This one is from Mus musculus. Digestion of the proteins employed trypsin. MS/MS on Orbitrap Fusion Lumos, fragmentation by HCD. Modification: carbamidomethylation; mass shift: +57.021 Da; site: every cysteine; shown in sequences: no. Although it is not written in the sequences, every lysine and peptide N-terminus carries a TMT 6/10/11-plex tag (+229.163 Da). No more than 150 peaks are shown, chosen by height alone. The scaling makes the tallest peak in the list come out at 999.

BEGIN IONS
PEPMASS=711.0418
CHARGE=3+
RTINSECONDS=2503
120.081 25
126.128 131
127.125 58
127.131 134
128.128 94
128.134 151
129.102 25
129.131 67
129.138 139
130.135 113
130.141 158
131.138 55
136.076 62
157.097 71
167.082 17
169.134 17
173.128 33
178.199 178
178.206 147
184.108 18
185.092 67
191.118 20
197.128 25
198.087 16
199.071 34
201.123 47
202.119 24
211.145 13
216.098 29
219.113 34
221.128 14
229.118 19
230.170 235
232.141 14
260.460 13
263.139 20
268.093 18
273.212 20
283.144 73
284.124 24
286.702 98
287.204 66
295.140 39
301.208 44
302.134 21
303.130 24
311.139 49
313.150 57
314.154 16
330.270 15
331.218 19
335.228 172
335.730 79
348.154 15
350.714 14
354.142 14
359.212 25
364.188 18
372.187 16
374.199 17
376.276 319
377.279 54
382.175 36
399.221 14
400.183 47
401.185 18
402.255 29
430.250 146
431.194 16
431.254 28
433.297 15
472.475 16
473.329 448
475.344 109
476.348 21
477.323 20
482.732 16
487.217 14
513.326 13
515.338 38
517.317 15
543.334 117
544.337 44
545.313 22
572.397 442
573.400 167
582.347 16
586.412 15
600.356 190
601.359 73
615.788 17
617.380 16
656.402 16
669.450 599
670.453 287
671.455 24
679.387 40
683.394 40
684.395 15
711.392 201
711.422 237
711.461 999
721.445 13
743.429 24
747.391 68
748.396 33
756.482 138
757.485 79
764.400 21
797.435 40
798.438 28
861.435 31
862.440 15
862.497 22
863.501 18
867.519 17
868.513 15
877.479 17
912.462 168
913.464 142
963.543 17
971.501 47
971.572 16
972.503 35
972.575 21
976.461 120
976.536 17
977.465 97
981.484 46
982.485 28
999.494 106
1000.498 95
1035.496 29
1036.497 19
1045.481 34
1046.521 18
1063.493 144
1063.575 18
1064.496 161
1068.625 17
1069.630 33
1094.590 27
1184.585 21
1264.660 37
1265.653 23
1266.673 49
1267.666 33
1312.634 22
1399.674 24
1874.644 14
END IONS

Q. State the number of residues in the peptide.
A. 16 residues in total.

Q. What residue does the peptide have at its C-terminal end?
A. Lysine (K).

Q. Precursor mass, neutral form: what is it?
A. Subtract 1.00728 from the m/z and multiply the result by 3: 2130.104 Da.

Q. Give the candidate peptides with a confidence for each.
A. AELGM(ox)NDSPSQSPPVK
Estimated probability: 99%
Lower-ranked matches: none

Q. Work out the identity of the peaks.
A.
- 126.13: tag reporter
- 127.13: tag reporter
- 127.13: tag reporter
- 128.13: tag reporter
- 128.13: tag reporter
- 129.13: tag reporter
- 129.14: tag reporter
- 130.14: tag reporter
- 130.14: tag reporter
- 131.14: tag reporter
- 157.10: internal SP-CO
- 167.08: internal SP-H2O
- 169.13: internal PV-CO
- 185.09: internal SP
- 197.13: internal PV
- 198.09: internal SQ-H2O
- 216.10: internal SQ
- 230.17: intact tag
- 273.21: a1
- 286.70: y3++
- 287.20: y3++ 13C
- 295.14: internal PSQ-H2O
- 301.21: b1
- 303.13: internal SQS
- 313.15: internal PSQ
- 314.15: internal PSQ 13C
- 335.23: y4++
- 335.73: y4++ 13C
- 376.28: y1
- 377.28: y1 13C
- 400.18: internal SPSQ
- 401.19: internal SPSQ 13C
- 402.26: a2
- 430.25: b2
- 431.25: b2 13C
- 475.34: y2
- 476.35: y2 13C
- 515.34: a3
- 543.33: b3
- 544.34: b3 13C
- 572.40: y3
- 573.40: y3 13C
- 582.35: b4-H2O
- 600.36: b4
- 601.36: b4 13C
- 669.45: y4
- 670.45: y4 13C
- 671.46: y4 13C2
- 683.39: b5-CH4SO
- 684.40: b5-CH4SO 13C
- 747.39: b5
- 748.40: b5 13C
- 756.48: y5
- 757.49: y5 13C
- 797.44: b6-CH4SO
- 798.44: b6-CH4SO 13C
- 861.44: b6
- 862.44: b6 13C
- 867.52: y6-NH3
- 912.46: b7-CH4SO
- 913.46: b7-CH4SO 13C
- 971.57: y7
- 976.46: b7
- 977.47: b7 13C
- 999.49: b8-CH4SO
- 1000.50: b8-CH4SO 13C
- 1035.50: a8
- 1036.50: a8 13C
- 1045.48: b8-H2O
- 1063.49: b8
- 1064.50: b8 13C
- 1068.63: y8

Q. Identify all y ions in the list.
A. y1, y2, y3, y4, y5, y7 and y8.

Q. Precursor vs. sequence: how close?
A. Calc. m/z 711.0417, error +0.1 ppm.

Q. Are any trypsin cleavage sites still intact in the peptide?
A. It has none.

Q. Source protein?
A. Acetyl-coenzyme A synthetase, cytoplasmic (Acss2, Q9QXG4), residues 256 to 271 (shared; other genes: 1).